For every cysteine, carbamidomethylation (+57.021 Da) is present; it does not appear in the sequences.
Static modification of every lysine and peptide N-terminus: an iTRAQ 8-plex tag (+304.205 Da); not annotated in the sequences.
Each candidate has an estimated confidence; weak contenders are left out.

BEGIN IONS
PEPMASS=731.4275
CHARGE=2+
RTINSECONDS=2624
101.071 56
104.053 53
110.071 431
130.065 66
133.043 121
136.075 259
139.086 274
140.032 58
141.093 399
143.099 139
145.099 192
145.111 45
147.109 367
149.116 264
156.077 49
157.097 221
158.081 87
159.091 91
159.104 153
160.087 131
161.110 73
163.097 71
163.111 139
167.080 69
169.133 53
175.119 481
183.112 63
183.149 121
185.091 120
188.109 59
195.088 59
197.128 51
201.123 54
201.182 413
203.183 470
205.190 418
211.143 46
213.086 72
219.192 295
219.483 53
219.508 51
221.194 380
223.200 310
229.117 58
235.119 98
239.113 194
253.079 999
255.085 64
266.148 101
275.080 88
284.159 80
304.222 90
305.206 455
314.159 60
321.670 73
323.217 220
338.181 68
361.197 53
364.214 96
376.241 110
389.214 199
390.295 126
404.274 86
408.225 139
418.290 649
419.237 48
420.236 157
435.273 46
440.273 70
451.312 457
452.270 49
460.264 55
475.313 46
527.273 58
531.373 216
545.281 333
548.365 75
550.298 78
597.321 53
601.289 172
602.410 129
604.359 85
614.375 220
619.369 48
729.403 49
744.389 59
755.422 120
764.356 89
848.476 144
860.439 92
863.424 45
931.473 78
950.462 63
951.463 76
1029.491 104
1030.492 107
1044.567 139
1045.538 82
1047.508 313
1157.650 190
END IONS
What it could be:
  ILAMDYK, high, 99%
Modified residues: only the fixed ones
Theoretical neutral mass: 1460.8522 Da
Backbone bonds with an ion: 6 of 6
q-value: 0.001
What each peak is: y1 +K = 451.312 | y2 +Y = 614.375 | y3 +D = 729.403 | y4 +M = 860.439 | y5 +A = 931.473 | y6 +L = 1044.567 | b1 +I = 418.290 | b2 +L = 531.373 | b3 +A = 602.410 | b5 +MD = 848.476 | a1 = 390.295 | immonium M = 104.053 | immonium Y = 136.075 | cleaved tag = 305.206

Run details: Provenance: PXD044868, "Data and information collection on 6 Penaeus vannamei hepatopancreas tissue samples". Material from Penaeus vannamei was analysed. Sample conditions: material: hepatopancreas; treatment: white spot syndrome virus infection; time: 12 h post infection. Digestion enzyme: trypsin. Measurements were performed with Q Exactive HF as the instrument.